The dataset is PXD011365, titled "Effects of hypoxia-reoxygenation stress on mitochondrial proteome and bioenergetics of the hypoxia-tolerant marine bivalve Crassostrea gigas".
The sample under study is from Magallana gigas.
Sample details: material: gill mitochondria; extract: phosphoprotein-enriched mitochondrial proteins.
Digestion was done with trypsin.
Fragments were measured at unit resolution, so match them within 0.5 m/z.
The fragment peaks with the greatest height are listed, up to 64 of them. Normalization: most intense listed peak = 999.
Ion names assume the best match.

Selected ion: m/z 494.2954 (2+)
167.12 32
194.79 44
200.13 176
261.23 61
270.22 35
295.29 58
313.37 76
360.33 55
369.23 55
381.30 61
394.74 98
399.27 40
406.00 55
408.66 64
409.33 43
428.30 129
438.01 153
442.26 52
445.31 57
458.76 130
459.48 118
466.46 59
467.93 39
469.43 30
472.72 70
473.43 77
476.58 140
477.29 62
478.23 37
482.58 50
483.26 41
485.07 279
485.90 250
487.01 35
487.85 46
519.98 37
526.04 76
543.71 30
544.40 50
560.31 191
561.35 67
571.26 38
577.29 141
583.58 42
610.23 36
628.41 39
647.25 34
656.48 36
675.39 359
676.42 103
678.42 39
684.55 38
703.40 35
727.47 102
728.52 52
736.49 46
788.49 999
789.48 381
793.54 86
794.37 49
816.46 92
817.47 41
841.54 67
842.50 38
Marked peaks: y2 (261.23), y3 (360.33), y4 (473.43), y5 (560.31), y6 (675.39), y7 (788.49), y7^2 (394.74), y8^2 (458.76), b2 (200.13), b3 (313.37), b4 (428.30), b6 (628.41), b7 (727.47), b8 (841.54), b3-H2O (295.29), p-H2O^2 (485.07), y5 iso1 (561.35), y6 iso1 (676.42), b7 iso1 (728.52), y7 iso1 (789.48), b8 iso1 (842.50)
Assignment: AKLDSIVNK [near certain]
Molecular formula: C43H78N12O14
Calculated mass: 986.5760 Da
Precursor mass error: +0.2 ppm
Share of listed intensity explained: 57%
Backbone bonds with an ion: 8 of 8
Neutral mass: 986.576 Da